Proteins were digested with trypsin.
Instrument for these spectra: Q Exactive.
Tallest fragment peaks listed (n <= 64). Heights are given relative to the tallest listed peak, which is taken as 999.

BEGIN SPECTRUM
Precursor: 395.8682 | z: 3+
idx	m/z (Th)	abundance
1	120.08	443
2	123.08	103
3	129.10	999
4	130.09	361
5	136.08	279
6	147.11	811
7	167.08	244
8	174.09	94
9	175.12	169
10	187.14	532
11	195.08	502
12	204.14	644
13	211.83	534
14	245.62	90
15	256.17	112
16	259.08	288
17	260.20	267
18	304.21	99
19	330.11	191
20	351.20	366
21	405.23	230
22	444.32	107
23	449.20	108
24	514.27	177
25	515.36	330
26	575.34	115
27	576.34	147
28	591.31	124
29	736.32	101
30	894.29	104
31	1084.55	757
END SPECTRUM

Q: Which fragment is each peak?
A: 120.08 is immonium F | 129.10 is y1-18 | 130.09 is y1-17 | 136.08 is immonium Y | 147.11 is y1 | 204.14 is y2 | 351.20 is y3 | 514.27 is y8(2+) | 1084.55 is y9

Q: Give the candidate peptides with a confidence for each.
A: TGEREYVFGK
Probability correct: 99%